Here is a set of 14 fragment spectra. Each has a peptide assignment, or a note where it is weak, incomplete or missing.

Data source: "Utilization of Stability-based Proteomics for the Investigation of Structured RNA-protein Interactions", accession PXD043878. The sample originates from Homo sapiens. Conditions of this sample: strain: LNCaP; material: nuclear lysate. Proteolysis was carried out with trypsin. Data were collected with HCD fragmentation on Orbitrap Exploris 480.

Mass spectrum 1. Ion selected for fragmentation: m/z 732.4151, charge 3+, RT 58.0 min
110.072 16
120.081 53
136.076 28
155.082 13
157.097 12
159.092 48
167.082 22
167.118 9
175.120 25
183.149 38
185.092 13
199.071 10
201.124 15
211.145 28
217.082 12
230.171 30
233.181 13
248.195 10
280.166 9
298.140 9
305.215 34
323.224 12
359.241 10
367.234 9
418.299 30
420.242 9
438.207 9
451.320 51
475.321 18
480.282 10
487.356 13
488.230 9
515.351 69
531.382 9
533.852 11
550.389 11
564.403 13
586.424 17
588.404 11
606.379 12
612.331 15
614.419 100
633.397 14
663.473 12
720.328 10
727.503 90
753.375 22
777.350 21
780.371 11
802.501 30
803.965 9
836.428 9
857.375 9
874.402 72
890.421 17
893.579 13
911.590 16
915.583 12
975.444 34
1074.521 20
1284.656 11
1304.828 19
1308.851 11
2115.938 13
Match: [TMTpro]-PLVLPSPLVTPGSNSQER
Confidence: secure
Calculated monoisotopic mass: 2194.2282 Da
Precursor error: -2.2 ppm
Intensity explained: 41%
Protein: Serine/threonine-protein phosphatase 1 regulatory subunit 10 (PPP1R10, Q96QC0)
Residues: 466-483
Interpreted peaks: 175.12 y1; 720.33 y6; 777.35 y7; 874.40 y8; 975.44 y9; 488.23 y9(2+); 1074.52 y10; 1284.66 y12; 515.35 b2; 614.42 b3; 727.50 b4; 911.59 b6; 857.38 y8-17; 893.58 b6-18; 487.36 a2; 586.42 a3; 305.22 whole tag

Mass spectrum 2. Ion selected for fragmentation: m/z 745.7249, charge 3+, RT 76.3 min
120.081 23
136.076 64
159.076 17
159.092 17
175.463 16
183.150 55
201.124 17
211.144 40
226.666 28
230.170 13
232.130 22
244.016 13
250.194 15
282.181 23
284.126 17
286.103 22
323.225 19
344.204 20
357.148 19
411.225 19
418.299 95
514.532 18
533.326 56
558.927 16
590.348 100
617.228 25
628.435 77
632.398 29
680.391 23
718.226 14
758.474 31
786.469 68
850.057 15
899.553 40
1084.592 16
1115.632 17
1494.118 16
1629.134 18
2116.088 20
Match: [TMTpro]-IDGPVISESTPIAETIMAS
Confidence: probable
Calculated monoisotopic mass: 2234.1677 Da
Precursor error: -6.6 ppm
Intensity explained: 40%
Protein: Lamina-associated polypeptide 2, isoforms beta/gamma (TMPO, P42167)
Residues: 270-288
Interpreted peaks: 418.30 b1; 533.33 b2; 590.35 b3; 786.47 b5; 899.55 b6; 1115.63 b8; 159.08 y2-18; 758.47 a5; 282.18 int PIA; 411.23 int PIAE

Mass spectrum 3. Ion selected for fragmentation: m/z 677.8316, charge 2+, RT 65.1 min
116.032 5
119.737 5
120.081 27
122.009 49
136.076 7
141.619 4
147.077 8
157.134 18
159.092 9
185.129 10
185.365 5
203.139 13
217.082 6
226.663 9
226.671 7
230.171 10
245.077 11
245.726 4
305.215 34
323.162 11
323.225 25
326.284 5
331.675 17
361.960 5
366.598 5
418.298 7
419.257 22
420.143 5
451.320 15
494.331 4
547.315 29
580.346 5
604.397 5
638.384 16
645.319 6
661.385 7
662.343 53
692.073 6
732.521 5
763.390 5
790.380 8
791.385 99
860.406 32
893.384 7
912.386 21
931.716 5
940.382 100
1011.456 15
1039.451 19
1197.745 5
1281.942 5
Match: [TMTpro]-NQDEC[Methylthio]VIAL
Confidence: secure
Calculated monoisotopic mass: 1353.6593 Da
Precursor error: -7.9 ppm
Intensity explained: 54%
Protein: Ubiquitin-associated protein 2-like (UBAP2L, Q14157)
Residues: 64-72
Interpreted peaks: 203.14 y2; 419.26 b1; 547.32 b2; 662.34 b3; 791.39 b4; 940.38 b5; 1039.45 b6; 185.13 y2-18; 645.32 b3-17; 763.39 a4; 912.39 a5; 1011.46 a6; 217.08 int DE-28; 245.08 int DE; 305.22 whole tag

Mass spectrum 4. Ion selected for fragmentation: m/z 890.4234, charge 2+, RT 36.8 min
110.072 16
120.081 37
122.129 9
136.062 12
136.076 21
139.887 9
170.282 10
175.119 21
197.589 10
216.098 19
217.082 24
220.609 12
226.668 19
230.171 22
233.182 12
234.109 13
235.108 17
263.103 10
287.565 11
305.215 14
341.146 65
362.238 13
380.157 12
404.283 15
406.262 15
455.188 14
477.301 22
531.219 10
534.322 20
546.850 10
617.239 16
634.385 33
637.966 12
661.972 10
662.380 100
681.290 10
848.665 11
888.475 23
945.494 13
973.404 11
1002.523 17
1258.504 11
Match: [TMTpro]-TAGQPEGGPGADFGQS
Confidence: secure
Calculated monoisotopic mass: 1778.8396 Da
Precursor error: -4.1 ppm
Intensity explained: 58%
Protein: Ubiquitin carboxyl-terminal hydrolase 10 (USP10, Q14694)
Residues: 238-253
Interpreted peaks: 234.11 y2; 681.29 y7; 406.26 b1; 477.30 b2; 534.32 b3; 662.38 b4; 888.48 b6; 945.49 b7; 1002.52 b8; 216.10 y2-18; 217.08 y2-17; 634.39 a4; 235.11 int DF-28; 263.10 int DF; 341.15 int PEGG; 120.08 Imm-F; 305.22 whole tag

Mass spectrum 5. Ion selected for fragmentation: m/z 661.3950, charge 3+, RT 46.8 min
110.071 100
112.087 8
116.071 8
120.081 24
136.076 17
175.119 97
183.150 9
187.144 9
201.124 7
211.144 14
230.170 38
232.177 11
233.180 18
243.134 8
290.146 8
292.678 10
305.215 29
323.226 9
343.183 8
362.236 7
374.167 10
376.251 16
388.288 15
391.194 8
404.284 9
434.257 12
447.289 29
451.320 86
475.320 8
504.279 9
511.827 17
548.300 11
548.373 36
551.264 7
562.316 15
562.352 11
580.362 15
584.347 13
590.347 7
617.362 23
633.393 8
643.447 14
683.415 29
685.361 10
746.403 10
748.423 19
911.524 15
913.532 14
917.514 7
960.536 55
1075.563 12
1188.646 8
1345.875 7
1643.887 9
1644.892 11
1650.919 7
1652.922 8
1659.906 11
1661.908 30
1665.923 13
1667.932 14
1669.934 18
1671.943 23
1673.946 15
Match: [TMTpro]-GK[TMTpro]IDTIEIITDR
Confidence: secure
Calculated monoisotopic mass: 1981.1705 Da
Precursor error: -3.7 ppm
Intensity explained: 29%
Protein: Heterogeneous nuclear ribonucleoproteins A2/B1 (HNRNPA2B1, P22626)
Residues: 136-147
Interpreted peaks: 175.12 y1; 290.15 y2; 391.19 y3; 504.28 y4; 617.36 y5; 746.40 y6; 960.54 y8; 1075.56 y9; 1188.65 y10; 362.24 b1; 511.83 b4(2+); 562.35 b5(2+); 683.42 b7(2+); 374.17 y3-17; 112.09 Imm-R-17; 305.22 whole tag

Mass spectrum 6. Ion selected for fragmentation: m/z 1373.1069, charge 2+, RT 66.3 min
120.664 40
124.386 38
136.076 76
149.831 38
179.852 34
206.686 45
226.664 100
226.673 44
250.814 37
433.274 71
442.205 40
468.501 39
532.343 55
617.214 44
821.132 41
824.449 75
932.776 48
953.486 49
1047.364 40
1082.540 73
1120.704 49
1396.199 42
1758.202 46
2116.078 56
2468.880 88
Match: [TMTpro]-QVYEEEYGSSLEDDVVGDTSGY
Confidence: uncertain
Interpreted peaks: 433.27 b1; 532.34 b2; 824.45 b4; 953.49 b5; 1082.54 b6; 136.08 Imm-Y

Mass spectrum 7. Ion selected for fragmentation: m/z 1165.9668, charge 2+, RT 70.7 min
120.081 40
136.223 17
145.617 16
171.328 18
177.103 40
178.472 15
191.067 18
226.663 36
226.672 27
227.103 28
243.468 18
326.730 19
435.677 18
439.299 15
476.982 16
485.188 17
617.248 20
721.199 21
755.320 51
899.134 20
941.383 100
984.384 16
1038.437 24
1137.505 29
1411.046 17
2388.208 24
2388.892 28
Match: [TMTpro]-C[Methylthio]WDADPVPEEEEGFEGGD
Confidence: probable
Calculated monoisotopic mass: 2329.9316 Da
Precursor error: -5.4 ppm
Intensity explained: 39%
Protein: Drebrin (DBN1, Q16643)
Residues: 632-649
Interpreted peaks: 191.07 y2; 755.32 b3; 941.38 b5; 1038.44 b6; 1137.51 b7; 485.19 int PEEE; 120.08 Imm-F

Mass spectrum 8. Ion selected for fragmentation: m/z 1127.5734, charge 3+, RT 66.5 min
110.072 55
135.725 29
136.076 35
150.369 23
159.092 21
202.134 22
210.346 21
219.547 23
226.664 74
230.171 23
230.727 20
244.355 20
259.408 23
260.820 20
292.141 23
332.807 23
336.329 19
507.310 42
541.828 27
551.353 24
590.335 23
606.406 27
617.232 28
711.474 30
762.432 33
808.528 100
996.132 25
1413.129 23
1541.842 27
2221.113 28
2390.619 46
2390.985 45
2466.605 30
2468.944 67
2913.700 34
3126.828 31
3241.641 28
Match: [TMTpro]-TTPTGWTLDQC[Methylthio]IQTGVDNPGHPFIK[TMTpro]
Confidence: uncertain
Interpreted peaks: 711.47 y3; 808.53 y4; 507.31 b2; 762.43 b5; 541.83 y7-17(2+); 292.14 int PGH; 110.07 Imm-H; 159.09 Imm-W

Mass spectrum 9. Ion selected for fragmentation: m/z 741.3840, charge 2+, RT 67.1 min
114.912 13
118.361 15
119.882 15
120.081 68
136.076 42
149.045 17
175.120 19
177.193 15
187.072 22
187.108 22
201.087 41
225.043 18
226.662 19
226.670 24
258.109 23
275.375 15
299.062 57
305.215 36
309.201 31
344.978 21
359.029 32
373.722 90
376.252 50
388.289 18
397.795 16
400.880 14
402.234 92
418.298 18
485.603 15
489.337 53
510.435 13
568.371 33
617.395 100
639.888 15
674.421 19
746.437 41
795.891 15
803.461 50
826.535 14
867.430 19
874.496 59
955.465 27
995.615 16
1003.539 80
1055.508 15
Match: [TMTpro]-ALQEGAEIVVC[Methylthio]
Confidence: secure
Calculated monoisotopic mass: 1480.7590 Da
Precursor error: -3.8 ppm
Intensity explained: 34%
Protein: ATP-dependent RNA helicase DDX42 (DDX42, Q86XP3)
Residues: 372-382
Interpreted peaks: 376.25 b1; 489.34 b2; 617.40 b3; 746.44 b4; 803.46 b5; 874.50 b6; 1003.54 b7; 258.11 int EGA; 305.22 whole tag

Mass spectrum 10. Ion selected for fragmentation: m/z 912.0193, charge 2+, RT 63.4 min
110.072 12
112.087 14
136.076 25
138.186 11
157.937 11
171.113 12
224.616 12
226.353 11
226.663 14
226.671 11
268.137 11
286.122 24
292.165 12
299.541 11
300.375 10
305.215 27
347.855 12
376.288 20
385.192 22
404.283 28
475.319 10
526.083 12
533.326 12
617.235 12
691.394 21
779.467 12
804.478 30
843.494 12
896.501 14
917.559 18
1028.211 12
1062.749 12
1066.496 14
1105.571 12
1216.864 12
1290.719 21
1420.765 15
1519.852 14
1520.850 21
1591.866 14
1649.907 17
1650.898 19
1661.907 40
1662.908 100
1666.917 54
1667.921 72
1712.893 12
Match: [TMTpro]-VETGILRPGMVVTF
Confidence: favoured
Interpreted peaks: 1290.72 y12; 404.28 b1; 533.33 b2; 691.39 b4; 804.48 b5; 917.56 b6; 376.29 a1; 112.09 Imm-R-17; 305.22 whole tag

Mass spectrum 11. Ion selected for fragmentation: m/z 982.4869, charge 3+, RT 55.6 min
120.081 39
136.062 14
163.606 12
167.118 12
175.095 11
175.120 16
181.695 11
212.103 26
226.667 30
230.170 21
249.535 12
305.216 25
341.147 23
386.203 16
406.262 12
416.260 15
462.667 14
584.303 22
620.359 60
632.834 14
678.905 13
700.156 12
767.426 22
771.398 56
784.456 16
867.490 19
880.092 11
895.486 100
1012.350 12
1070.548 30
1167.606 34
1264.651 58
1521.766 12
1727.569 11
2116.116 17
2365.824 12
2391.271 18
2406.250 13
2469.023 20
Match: [TMTpro]-TVDFQPNEQGNFPPPTTPEELGAR
Confidence: probable
Calculated monoisotopic mass: 2944.4528 Da
Precursor error: -4.7 ppm
Intensity explained: 66%
Protein: Splicing factor 3A subunit 1 (SF3A1, Q15459)
Residues: 284-307
Interpreted peaks: 175.12 y1; 416.26 y4; 771.40 y7; 386.20 y7(2+); 1070.55 y10; 1167.61 y11; 584.30 y11(2+); 1264.65 y12; 632.83 y12(2+); 406.26 b1; 620.36 b3; 767.43 b4; 895.49 b5; 867.49 a5; 212.10 int PN; 341.15 int PNE; 120.08 Imm-F; 305.22 whole tag

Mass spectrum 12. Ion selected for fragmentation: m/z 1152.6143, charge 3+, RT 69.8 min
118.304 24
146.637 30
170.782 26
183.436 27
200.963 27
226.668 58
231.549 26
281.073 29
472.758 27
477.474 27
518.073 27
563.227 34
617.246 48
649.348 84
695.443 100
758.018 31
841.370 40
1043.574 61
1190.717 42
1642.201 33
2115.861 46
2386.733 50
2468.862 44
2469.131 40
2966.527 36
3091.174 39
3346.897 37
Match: [TMTpro]-DSAAPSPIPGADNLSADPVVSPPTSIPFK[TMTpro]
Confidence: uncertain
Interpreted peaks: 695.44 y3; 1190.72 y8; 649.35 b4; 1043.57 b8

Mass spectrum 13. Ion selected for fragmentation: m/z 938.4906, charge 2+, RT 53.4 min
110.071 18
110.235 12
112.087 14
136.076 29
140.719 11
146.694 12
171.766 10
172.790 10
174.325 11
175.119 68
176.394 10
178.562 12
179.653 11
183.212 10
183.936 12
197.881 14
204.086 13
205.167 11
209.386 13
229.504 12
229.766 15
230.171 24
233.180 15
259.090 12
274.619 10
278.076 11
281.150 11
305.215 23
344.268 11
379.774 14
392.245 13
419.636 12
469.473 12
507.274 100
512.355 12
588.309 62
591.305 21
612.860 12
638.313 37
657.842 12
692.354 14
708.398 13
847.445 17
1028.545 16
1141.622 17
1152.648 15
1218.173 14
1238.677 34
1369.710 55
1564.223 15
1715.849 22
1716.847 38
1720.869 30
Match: [TMTpro]-SDMPPLTLEGIQDR
Confidence: probable
Calculated monoisotopic mass: 1874.9733 Da
Precursor error: -3.5 ppm
Intensity explained: 42%
Protein: Acyl carrier protein, mitochondrial (NDUFAB1, O14561)
Residues: 69-82
Interpreted peaks: 175.12 y1; 588.31 y5; 1141.62 y10; 1238.68 y11; 1369.71 y12; 392.25 b1; 507.27 b2; 638.31 b3; 1028.55 b7-18; 112.09 Imm-R-17; 305.22 whole tag

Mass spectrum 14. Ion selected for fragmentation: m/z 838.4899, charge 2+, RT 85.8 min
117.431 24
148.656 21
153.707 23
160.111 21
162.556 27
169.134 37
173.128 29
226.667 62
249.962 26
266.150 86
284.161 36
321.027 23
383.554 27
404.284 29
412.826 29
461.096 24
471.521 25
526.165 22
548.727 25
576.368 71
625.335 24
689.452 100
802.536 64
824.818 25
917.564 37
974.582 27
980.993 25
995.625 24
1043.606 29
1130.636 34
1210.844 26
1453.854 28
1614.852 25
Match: [TMTpro]-LASLIDGSSPVSIL
Confidence: probable
Calculated monoisotopic mass: 1674.9728 Da
Precursor error: -4.5 ppm
Intensity explained: 43%
Protein: Isoleucine--tRNA ligase, mitochondrial (IARS2, Q9NSE4)
Residues: 282-295
Interpreted peaks: 576.37 b3; 689.45 b4; 802.54 b5; 917.56 b6; 974.58 b7; 1043.61 b8-18; 1130.64 b9-18; 266.15 int SPV-18; 284.16 int SPV